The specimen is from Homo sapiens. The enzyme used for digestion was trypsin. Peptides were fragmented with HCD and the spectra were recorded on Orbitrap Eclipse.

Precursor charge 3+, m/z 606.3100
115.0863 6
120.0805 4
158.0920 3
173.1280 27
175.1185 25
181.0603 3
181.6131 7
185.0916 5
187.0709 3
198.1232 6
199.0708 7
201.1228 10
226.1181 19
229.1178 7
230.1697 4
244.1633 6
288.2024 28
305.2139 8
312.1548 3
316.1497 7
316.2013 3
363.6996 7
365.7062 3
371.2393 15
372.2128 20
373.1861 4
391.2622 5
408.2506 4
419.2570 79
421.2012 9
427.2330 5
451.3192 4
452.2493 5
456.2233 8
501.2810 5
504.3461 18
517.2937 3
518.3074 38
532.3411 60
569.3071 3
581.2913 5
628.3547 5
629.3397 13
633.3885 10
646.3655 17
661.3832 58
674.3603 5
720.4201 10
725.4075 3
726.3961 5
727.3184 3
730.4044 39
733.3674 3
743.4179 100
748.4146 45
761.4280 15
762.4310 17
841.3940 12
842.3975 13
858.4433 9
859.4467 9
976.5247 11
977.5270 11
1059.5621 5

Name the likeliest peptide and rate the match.
[+304.2071]-NLESIDPQFT[+79.9663]IR 99%

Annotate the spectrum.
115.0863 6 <unassigned>
120.0805 4 <immonium F>
158.0920 3 <y1-NH3>
173.1280 27 <internal SI-CO>
175.1185 25 <y1>
181.0603 3 <unassigned>
181.6131 7 <unassigned>
185.0916 5 <unassigned>
187.0709 3 <unassigned>
198.1232 6 <internal PQ-CO>
199.0708 7 <unassigned>
201.1228 10 <internal SI>
226.1181 19 <internal PQ>
229.1178 7 <internal ID>
230.1697 4 <unassigned>
244.1633 6 <unassigned>
288.2024 28 <y2>
305.2139 8 <whole tag>
312.1548 3 <unassigned>
316.1497 7 <internal SID>
316.2013 3 <unassigned>
363.6996 7 <unassigned>
365.7062 3 <unassigned>
371.2393 15 <y3-H3PO4>
372.2128 20 <y6-H3PO4^2+>
373.1861 4 <internal PQF>
391.2622 5 <a1>
408.2506 4 <unassigned>
419.2570 79 <b1>
421.2012 9 <y6^2+>
427.2330 5 <unassigned>
451.3192 4 <unassigned>
452.2493 5 <unassigned>
456.2233 8 <unassigned>
501.2810 5 <unassigned>
504.3461 18 <a2>
517.2937 3 <unassigned>
518.3074 38 <y4-H3PO4>
532.3411 60 <b2>
569.3071 3 <unassigned>
581.2913 5 <unassigned>
628.3547 5 <unassigned>
629.3397 13 <unassigned>
633.3885 10 <a3>
646.3655 17 <y5-H3PO4>
661.3832 58 <b3>
674.3603 5 <unassigned>
720.4201 10 <a4>
725.4075 3 <unassigned>
726.3961 5 <unassigned>
727.3184 3 <y5-NH3>
730.4044 39 <b4-H2O>
733.3674 3 <unassigned>
743.4179 100 <y6-H3PO4>
748.4146 45 <b4>
761.4280 15 <unassigned>
762.4310 17 <unassigned>
841.3940 12 <y6>
842.3975 13 <unassigned>
858.4433 9 <y7-H3PO4>
859.4467 9 <y7-H3PO4 isotope>
976.5247 11 <b6>
977.5270 11 <b6 isotope>
1059.5621 5 <unassigned>

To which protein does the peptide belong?
Leucine-rich repeat and calponin homology domain-containing protein 1 (LRCH1, Q9Y2L9), residues 559 to 570.

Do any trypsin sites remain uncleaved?
Missed sites: 0.

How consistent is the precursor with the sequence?
m/z calculated: 606.3104. Resulting error: -0.6 ppm.

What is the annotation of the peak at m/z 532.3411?
The ion at m/z 532.3411 is b2, corresponding to the first 2 residues (NL), charge 1+.